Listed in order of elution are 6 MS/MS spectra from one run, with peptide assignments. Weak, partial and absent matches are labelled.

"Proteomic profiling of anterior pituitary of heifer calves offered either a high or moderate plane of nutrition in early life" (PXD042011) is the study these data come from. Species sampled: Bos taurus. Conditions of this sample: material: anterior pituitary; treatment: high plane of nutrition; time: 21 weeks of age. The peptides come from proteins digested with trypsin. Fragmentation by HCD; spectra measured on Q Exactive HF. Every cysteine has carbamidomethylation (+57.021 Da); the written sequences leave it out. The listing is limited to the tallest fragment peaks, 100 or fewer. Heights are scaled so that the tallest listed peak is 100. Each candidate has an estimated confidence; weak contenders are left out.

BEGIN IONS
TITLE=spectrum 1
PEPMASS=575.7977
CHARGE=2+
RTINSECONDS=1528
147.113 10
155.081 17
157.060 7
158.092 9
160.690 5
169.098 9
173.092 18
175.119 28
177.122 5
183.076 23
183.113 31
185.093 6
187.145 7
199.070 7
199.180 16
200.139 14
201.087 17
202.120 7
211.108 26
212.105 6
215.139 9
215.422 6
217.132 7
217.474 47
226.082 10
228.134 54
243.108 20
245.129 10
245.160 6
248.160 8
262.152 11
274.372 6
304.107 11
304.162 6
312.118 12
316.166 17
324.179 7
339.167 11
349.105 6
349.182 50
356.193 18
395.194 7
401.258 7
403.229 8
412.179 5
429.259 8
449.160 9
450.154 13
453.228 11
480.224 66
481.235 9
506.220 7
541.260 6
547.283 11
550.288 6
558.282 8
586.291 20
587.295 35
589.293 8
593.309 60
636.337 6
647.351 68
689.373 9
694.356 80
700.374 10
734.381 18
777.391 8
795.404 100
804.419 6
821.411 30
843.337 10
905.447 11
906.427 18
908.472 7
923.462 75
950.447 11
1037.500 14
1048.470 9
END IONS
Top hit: LNQTTLMSSR
Estimated confidence: high, 90%
Calculated monoisotopic mass: 1149.5812 Da
Share of listed intensity explained: 50%
Observed mass: 1149.581 Da
Peak assignments:
- 795.404: y7
- 694.356: y6
- 923.462: y8
- 480.224: y4
- 593.309: y5
- 228.134: b2
- 349.182: y3
- 175.119: y1
- 211.108: b2-NH3
- 243.108: int(NQ)
- 356.193: b3
- 906.427: y8-NH3
- 1037.500: y9
- 200.139: a2
- 453.228: y8-H2O++
- 905.447: y8-H2O
- 262.152: y2
- 339.167: b3-NH3
- 215.139: int(TL)
- 158.092: y1-NH3
- 777.391: y7-H2O
- 187.145: int(TL-CO)
- 541.260: b5-NH3

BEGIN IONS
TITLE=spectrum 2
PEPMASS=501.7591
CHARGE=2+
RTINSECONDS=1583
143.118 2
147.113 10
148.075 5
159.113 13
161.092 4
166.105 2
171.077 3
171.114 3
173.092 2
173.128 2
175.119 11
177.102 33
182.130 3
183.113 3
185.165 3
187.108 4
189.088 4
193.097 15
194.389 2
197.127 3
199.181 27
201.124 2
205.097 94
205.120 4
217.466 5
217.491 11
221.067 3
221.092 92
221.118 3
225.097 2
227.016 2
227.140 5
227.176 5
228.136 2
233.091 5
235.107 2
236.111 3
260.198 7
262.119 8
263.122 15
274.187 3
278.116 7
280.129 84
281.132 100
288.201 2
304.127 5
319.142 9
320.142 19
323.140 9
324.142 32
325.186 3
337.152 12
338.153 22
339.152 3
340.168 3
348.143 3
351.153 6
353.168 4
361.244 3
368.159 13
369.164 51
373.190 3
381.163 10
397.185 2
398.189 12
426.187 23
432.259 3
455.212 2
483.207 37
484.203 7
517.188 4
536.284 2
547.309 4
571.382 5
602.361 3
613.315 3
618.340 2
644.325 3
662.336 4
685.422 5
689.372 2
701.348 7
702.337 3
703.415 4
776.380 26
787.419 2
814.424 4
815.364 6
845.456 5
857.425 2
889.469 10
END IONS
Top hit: unassigned
Observed mass: 1001.504 Da

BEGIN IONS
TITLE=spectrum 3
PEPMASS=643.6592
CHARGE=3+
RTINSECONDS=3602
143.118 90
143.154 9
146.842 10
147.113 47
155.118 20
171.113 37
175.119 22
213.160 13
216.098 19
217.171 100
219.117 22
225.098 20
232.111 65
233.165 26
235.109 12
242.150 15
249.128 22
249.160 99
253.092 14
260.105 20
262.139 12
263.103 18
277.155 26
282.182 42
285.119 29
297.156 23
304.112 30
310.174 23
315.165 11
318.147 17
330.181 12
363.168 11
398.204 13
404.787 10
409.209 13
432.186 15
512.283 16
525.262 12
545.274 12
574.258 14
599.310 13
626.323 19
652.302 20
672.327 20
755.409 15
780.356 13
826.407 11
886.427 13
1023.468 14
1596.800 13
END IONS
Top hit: no peptide assigned
Observed mass: 1927.956 Da

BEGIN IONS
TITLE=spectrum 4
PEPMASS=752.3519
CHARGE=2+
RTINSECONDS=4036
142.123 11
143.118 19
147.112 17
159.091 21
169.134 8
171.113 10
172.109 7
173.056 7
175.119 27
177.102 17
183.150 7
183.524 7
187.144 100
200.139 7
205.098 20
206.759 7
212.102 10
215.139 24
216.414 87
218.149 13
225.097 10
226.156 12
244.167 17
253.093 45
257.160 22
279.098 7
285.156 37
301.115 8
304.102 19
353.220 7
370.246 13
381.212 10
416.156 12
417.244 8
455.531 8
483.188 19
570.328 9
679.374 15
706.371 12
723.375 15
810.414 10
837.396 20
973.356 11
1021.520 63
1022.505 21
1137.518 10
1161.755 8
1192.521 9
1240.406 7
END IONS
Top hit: FGYDPNMYVLER
Estimated confidence: high, 90%
Calculated monoisotopic mass: 1502.6864 Da
Share of listed intensity explained: 20%
Observed mass: 1502.689 Da
Peak assignments:
- 1021.520: y8
- 175.119: y1
- 205.098: b2
- 483.188: b4
- 177.102: a2
- 679.374: y5
- 810.414: y6
- 417.244: y3

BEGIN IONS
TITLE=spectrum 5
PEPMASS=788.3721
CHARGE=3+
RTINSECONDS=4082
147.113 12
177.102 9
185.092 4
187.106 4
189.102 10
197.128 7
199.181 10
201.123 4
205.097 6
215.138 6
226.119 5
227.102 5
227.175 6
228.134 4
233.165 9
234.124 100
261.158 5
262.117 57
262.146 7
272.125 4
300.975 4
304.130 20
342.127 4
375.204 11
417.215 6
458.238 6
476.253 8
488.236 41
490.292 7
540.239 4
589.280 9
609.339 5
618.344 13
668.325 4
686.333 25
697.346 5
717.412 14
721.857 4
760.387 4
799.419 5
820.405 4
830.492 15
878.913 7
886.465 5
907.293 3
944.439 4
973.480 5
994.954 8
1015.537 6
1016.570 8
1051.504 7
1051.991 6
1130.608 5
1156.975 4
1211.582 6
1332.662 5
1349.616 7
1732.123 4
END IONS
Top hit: no reliable match
Observed mass: 2362.094 Da

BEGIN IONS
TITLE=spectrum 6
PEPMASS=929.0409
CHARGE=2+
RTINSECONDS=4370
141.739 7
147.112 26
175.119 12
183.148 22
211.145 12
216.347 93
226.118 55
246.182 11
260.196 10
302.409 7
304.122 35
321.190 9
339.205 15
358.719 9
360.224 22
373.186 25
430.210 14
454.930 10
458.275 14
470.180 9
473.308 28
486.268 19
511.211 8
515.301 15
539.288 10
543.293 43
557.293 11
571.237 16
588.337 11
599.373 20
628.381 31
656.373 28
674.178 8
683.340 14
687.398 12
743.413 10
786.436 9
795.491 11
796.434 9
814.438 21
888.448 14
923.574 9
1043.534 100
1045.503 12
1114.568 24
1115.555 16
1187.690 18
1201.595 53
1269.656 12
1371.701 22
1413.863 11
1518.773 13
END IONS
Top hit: AGESVLLYTKPVPELLK
Estimated confidence: high, 90%
Calculated monoisotopic mass: 1856.0659 Da
Share of listed intensity explained: 10%
Observed mass: 1856.067 Da
Peak assignments:
- 147.112: y1
- 599.373: y5
- 1187.690: y10
- 795.491: y7
- 1413.863: y12
- 557.293: b6
- 260.196: y2